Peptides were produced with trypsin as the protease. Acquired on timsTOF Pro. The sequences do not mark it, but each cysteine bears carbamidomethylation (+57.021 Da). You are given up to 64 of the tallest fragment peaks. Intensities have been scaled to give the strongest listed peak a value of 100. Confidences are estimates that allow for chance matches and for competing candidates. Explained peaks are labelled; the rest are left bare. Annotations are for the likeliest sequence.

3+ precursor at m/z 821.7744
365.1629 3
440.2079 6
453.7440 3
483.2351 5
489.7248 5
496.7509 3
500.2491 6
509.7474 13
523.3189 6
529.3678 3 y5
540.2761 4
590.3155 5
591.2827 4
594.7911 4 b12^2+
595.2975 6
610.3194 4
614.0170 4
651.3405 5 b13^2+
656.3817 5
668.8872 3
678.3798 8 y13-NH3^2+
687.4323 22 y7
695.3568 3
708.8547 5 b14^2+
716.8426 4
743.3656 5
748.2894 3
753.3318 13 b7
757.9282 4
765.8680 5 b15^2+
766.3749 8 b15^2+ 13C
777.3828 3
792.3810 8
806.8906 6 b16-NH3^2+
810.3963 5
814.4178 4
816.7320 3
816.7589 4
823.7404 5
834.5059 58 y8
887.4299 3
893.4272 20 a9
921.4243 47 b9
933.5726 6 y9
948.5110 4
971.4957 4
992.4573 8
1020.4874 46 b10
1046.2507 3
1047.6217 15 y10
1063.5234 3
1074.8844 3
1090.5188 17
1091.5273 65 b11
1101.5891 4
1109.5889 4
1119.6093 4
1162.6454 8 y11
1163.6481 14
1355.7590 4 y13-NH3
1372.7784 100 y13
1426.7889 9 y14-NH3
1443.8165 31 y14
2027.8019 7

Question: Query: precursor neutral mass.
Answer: 2462.301 Da, from (m/z − 1.00728) × 3.

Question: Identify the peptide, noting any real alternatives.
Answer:
* LDGIHGCPAVAPIDNVFGTLGLVK [99%]

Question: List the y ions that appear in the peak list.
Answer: y5, y7, y8, y9, y10, y11, y13 and y14.